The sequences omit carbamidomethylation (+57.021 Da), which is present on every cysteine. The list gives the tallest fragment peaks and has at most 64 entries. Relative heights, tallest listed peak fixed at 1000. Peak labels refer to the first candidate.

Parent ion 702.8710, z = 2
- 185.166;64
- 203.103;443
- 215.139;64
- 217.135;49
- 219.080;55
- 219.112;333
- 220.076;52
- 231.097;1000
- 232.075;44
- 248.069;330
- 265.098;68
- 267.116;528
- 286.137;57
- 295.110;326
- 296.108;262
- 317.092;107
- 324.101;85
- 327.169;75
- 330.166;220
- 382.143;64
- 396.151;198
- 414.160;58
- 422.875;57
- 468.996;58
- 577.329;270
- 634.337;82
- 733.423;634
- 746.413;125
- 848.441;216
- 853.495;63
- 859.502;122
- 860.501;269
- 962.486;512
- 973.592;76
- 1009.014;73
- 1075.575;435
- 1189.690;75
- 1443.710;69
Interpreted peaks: y5+ (577.33), y7+ +GV (733.42), y8+ +D (848.44), y9+ +N (962.49), y10+ +L (1075.58), b2+ +TE (231.10), b3+ +V (330.17), a2+ (203.10), internal-TL (215.14)
Interpretation: TEVLNDGVSTLTR [0.99]
Mods: none; Monoisotopic mass: 1403.7256 Da; Precursor mass error: +1.3 ppm; Matched intensity: 50%; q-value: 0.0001; Protein: Uncharacterized protein (LMXM_29_0240, E9B0E8); Protein positions: 314-326; Taxon: Leishmania mexicana; Order taken from the database: T1-E2, G7-V8, S9-R13

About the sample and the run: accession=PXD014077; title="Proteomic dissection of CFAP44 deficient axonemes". The sample under study is from Leishmania mexicana MHOM/GT/2001/U1103. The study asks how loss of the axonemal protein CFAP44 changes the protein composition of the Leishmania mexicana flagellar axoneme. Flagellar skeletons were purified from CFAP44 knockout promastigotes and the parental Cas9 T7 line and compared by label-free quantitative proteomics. Experimental condition: strain: MHOM/GT/2001/U1103 Cas9 T7; material: flagellar skeletons (axonemes) of promastigotes; genotype: parental (Cas9 T7); extract: detergent- and salt-insoluble flagellar skeleton fraction. The peptides come from proteins digested with trypsin. The instrument was Q Exactive, and the fragmentation method was HCD.